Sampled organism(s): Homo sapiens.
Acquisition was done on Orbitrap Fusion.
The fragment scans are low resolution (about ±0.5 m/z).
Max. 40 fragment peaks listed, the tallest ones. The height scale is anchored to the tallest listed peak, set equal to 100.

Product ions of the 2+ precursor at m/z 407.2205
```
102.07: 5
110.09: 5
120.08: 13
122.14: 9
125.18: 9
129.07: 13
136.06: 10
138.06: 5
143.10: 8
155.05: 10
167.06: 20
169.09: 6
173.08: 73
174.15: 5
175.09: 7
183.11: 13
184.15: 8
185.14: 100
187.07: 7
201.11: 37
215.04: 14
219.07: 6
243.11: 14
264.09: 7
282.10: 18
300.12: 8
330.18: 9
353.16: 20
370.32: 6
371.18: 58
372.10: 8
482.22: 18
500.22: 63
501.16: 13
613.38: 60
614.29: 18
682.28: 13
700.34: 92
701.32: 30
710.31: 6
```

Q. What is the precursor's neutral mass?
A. 812.426 Da; that is (m/z − 1.00728) times 2.

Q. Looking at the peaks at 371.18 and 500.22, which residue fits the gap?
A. The step is 129.04; glutamate (E) has residue mass 129.04 and matches it.

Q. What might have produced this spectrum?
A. LSLEGER[+10.0083]
Confidence: 0.99
Other possibilities: n/a

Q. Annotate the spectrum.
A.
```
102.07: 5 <?>
110.09: 5 <?>
120.08: 13 <?>
122.14: 9 <?>
125.18: 9 <?>
129.07: 13 <?>
136.06: 10 <?>
138.06: 5 <?>
143.10: 8 <?>
155.05: 10 <?>
167.06: 20 <y1-18>
169.09: 6 <?>
173.08: 73 <a2>
174.15: 5 <?>
175.09: 7 <?>
183.11: 13 <b2-18>
184.15: 8 <?>
185.14: 100 <y1>
187.07: 7 <?>
201.11: 37 <b2>
215.04: 14 <?>
219.07: 6 <?>
243.11: 14 <?>
264.09: 7 <?>
282.10: 18 <?>
300.12: 8 <?>
330.18: 9 <?>
353.16: 20 <y3-18>
370.32: 6 <?>
371.18: 58 <y3>
372.10: 8 <y3 iso1>
482.22: 18 <b5-18 or y4-18>
500.22: 63 <y4>
501.16: 13 <y4 iso1>
613.38: 60 <y5>
614.29: 18 <y5 iso1>
682.28: 13 <y6-18>
700.34: 92 <y6>
701.32: 30 <y6 iso1>
710.31: 6 <?>
```

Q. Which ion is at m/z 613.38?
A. The m/z 613.38 peak is y5, meaning the last 5 residues (LEGER), charge 1+.

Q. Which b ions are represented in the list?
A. b2.

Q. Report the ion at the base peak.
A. The peak at m/z 185.14 is y1: the last residue (R), charge 1+.

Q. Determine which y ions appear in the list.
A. y1, y3, y4, y5 and y6.